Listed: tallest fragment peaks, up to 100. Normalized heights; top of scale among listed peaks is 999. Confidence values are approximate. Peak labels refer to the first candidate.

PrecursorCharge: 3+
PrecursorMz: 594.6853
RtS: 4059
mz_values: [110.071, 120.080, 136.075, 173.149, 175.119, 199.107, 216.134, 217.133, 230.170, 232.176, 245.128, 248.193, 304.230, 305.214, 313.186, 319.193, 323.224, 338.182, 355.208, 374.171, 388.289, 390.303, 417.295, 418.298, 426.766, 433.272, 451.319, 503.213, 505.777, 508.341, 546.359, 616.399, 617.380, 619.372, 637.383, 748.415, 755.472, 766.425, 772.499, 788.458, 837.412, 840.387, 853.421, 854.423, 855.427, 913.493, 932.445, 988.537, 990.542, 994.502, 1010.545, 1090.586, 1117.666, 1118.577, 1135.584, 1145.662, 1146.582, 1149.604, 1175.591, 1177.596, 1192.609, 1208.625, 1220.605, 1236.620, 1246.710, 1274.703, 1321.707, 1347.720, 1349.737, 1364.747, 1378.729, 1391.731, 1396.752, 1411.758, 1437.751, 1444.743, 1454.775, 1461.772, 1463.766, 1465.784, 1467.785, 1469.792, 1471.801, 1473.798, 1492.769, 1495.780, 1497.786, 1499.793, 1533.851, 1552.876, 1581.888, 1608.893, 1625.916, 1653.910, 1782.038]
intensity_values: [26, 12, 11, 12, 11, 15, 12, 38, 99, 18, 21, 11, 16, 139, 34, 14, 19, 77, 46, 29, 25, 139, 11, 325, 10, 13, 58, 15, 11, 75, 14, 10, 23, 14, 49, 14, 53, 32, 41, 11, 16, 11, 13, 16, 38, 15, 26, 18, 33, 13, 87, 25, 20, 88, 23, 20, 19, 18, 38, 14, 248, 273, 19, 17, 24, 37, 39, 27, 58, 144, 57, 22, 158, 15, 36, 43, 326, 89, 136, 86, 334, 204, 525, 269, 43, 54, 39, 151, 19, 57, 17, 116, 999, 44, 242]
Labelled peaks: Imm-F = 120.080 | whole tag = 305.214 | y3(2+) = 319.193 | a1 = 390.303 | b1 = 418.298 | b5-NH3(2+) = 426.766 | y1 = 451.319 | y6(2+) = 505.777 | y2 = 508.341 | b3 = 616.399 | y3-H2O = 619.372 | y3 = 637.383 | y4-H2O = 748.415 | b4-NH3 = 755.472 | y4 = 766.425 | b4 = 772.499 | y5 = 913.493 | y6 = 1010.545 | a7 = 1117.666 | b7 = 1145.662 | a8 = 1246.710 | b8 = 1274.703 | y9-NH3 = 1347.720 | y9 = 1364.747 | precursor = 1782.038
Ranking: {"[+304.2071]-IPTRPFEEGK[+304.2071]": "very strong, 99%"}
Monoisotopic mass: 1781.0333 Da | Bond coverage: 8 of 9 | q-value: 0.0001

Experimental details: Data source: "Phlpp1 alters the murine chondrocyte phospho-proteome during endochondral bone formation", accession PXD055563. Biological source: Mus musculus. Sample details: material: chondrocytes; extract: total protein (unenriched); fraction: 10. Peptides were generated by digestion with trypsin. The measurements were made on Orbitrap Fusion Lumos.